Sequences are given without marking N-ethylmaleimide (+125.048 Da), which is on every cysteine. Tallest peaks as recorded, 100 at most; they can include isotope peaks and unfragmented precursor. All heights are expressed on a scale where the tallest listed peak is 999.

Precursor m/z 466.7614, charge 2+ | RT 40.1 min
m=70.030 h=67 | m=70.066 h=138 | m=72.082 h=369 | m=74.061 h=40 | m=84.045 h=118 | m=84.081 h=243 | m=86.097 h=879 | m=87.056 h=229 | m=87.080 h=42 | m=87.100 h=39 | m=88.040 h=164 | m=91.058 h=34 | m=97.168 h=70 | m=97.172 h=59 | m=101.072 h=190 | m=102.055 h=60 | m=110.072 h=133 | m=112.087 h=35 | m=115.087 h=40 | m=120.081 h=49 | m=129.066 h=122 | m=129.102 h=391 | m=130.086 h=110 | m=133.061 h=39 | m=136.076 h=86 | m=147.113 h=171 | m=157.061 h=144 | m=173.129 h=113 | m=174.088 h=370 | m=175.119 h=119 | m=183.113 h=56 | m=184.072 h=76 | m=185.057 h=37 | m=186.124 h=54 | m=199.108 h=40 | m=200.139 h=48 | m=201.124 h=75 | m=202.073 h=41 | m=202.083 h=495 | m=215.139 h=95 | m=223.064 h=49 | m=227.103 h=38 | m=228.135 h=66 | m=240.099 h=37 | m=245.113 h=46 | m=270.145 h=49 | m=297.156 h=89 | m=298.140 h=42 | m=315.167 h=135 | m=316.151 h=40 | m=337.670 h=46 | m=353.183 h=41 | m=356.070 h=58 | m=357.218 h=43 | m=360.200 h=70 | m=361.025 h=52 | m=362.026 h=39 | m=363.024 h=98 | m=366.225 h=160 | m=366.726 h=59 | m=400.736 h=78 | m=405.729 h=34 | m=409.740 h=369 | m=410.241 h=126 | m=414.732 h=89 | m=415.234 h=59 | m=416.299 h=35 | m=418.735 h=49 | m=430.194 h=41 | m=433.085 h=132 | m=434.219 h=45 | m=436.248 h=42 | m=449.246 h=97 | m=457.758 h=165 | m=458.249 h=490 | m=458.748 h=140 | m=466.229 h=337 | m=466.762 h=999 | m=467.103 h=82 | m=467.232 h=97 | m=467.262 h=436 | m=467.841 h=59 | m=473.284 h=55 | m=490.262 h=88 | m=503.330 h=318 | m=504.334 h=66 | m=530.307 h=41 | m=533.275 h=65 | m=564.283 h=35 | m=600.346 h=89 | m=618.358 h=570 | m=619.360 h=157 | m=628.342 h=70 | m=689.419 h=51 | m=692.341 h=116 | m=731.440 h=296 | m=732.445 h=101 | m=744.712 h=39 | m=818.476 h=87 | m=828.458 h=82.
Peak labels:
- y(1), 147.113
- y(3), 416.299
- y(4), 503.330
- y(5), 618.358
- y(6), 731.440
- y(6)++, 366.225
- y(7), 818.476
- y(7)++, 409.740
- b(2), 202.083
- b(3), 315.167
- b(4), 430.194
- y(1)-H2O, 129.102
- y(1)-NH3, 130.086
- y(5)-H2O, 600.346
- y(6)-H2O++, 357.218
- y(7)-H2O++, 400.736
- b(2)-H2O, 184.072
- b(2)-NH3, 185.057
- b(3)-H2O, 297.156
- b(3)-NH3, 298.140
- a(1), 87.056
- a(2), 174.088
- precursor-H2O++, 457.758
- precursor-NH3++, 458.249
- precursor++, 466.762
- internal SL-CO, 173.129
- internal SL-H2O, 183.113
- internal SL, 201.124
- internal SLD, 316.151
- imm K-NH3, 84.081
- imm L/I, 86.097
- imm D, 88.040
- imm R-NH3, 112.087
- imm L/I isotope, 87.100
- y(6)++ isotope, 366.726
- y(7)++ isotope, 410.241
- precursor-NH3++ isotope, 458.748
- precursor++ isotope, 467.262
- y(4) isotope, 504.334
- y(5) isotope, 619.360
- y(6) isotope, 732.445
Candidate: NSLDSLRK
Chance of being right: 99%
Other contenders: none
PTMs: none
Calculated mass: 931.5087 Da
Share of listed intensity explained: 65%
Backbone bonds with an ion: 6 of 7
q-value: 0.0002
Protein's organism: Drosophila melanogaster
Residues the ladder does not order: L6-R7

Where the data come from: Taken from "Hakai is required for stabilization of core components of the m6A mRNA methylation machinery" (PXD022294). This one is from Drosophila melanogaster. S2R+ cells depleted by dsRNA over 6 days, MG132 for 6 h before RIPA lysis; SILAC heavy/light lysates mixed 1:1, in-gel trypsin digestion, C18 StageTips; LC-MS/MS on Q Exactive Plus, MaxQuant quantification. The protein sample was treated with trypsin for digestion. For these measurements the instrument was Q Exactive Plus and fragmentation was done by HCD.